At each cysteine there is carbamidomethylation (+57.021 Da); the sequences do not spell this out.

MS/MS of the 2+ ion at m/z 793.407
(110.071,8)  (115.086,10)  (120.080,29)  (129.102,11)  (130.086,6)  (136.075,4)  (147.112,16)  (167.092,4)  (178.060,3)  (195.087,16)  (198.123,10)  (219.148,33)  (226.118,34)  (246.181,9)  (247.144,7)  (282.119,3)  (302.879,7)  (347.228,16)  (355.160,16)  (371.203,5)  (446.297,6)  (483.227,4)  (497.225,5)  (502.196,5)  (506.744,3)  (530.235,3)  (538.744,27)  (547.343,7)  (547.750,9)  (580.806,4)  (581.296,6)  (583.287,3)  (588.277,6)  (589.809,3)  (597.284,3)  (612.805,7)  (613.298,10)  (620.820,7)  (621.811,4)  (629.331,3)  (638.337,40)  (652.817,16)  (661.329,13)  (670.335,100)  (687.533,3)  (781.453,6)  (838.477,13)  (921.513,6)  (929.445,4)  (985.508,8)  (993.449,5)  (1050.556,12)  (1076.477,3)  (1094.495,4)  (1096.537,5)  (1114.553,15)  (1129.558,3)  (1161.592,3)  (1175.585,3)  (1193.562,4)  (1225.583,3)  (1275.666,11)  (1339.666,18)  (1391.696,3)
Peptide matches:
1) FVPQEM(ox)GPHTVTVK (prob. 99%)
Mods: oxidation on M6
Chemical formula: C71H112N18O21S
Matched intensity: 73%
Cleavages seen: 11 of 13
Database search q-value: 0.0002
Source protein: Filamin-C (Flnc, Q8VHX6)
Residues: 2279-2292
Taxon: Mus musculus
Measured neutral mass: 1584.799 Da
Identified fragments:
* 110.071 = imm H
* 120.080 = imm F
* 129.102 = y1-H2O
* 130.086 = y1-NH3
* 147.112 = y1
* 198.123 = internal-PQ-CO
* 219.148 = a2
* 226.118 = internal-PQ
* 246.181 = y2
* 247.144 = b2
* 347.228 = y3
* 355.160 = internal-PQE
* 446.297 = y4
* 502.196 = internal-PQEM(ox)
* 547.343 = y5
* 583.287 = b5-H2O
* 589.809 = y11-CH4SO++
* 612.805 = y11-H2O++
* 613.298 = y11-NH3++
* 621.811 = y11++
* 638.337 = y12-CH4SO++
* 661.329 = y12-H2O++
* 670.335 = y12++
* 781.453 = y7
* 838.477 = y8
* 921.513 = y9-CH4SO
* 985.508 = y9
* 1050.556 = y10-CH4SO
* 1096.537 = y10-H2O
* 1114.553 = y10
* 1175.585 = b11-CH4SO
* 1225.583 = y11-NH3
* 1275.666 = y12-CH4SO
* 1339.666 = y12

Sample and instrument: The sample under study is from Mus musculus. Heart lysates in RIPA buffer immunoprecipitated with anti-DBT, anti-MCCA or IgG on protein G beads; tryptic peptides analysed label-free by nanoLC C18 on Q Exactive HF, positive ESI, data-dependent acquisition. Experimental condition: genotype: wild type; treatment: anti-MCCA antibody pull-down. Proteins were cut into peptides with trypsin. Ion dissociation was performed by HCD.